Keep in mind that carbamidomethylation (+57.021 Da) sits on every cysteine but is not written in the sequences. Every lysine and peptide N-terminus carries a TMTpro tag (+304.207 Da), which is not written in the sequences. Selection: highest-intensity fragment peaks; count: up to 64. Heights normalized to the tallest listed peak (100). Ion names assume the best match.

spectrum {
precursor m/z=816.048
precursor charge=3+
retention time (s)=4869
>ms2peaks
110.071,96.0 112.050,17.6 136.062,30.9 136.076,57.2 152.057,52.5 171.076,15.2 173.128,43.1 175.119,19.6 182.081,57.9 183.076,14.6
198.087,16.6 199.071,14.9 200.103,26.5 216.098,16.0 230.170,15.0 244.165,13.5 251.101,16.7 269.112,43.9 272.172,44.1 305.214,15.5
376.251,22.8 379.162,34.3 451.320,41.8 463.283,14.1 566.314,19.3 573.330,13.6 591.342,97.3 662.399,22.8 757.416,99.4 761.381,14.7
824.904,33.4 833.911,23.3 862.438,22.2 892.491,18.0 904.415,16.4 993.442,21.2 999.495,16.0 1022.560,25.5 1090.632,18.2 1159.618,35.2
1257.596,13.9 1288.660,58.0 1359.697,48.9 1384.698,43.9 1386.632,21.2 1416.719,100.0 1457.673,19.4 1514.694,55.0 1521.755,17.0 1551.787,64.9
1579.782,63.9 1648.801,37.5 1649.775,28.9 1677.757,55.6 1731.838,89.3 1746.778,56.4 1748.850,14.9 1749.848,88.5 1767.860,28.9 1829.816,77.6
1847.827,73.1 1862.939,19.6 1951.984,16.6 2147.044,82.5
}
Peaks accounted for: imm. H = 110.071; imm. Y = 136.076; y1 = 182.081; int. SQ-H2O = 198.087; int. AQ = 200.103; int. SQ = 216.098; y2-H2O = 251.101; y2 = 269.112; cleaved tag = 305.214; b1 = 376.251; y3-H2O = 379.162; b2 = 463.283; b3-H2O = 573.330; b3 = 591.342; b5-H3PO4 = 757.416; b14-H3PO4^2+ = 833.911; b8-H3PO4 = 1022.560; b9-H3PO4 = 1159.618; b9 = 1257.596; b10-H3PO4 = 1288.660; b11-H3PO4 = 1359.697; b10 = 1386.632; b12-H3PO4 = 1416.719; b11 = 1457.673; b12 = 1514.694; b13-H3PO4 = 1579.782; b13 = 1677.757; b14-H2O = 1746.778; b15-H3PO4 = 1767.860; b15-H2O = 1847.827; b17-H3PO4 = 1951.984
Match: ASQPS[+79.9663]PPAHEAGYSTLAQSY (high, 99%)
Chemical formula: C98[13C]7H158N25[15N]2O38P; Calculated mass: 2445.1174 Da; Backbone bonds with an ion: 10 of 19; Taxon: Rattus norvegicus; Observed mass: 2445.122 Da

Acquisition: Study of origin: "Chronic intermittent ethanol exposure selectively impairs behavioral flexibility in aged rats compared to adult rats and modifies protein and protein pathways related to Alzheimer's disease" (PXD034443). Sample origin: Rattus norvegicus. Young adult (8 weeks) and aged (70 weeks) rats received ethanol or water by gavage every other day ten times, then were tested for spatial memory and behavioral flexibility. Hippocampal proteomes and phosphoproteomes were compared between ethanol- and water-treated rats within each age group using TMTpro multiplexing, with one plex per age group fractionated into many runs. Conditions of this sample: material: hippocampus; time: young adult (8 weeks old at start); extract: phosphopeptide enrichment; tmt mix: ethanol gavage and water gavage rats; fraction: 10. Digestion enzyme: trypsin. Recorded on Q Exactive HF.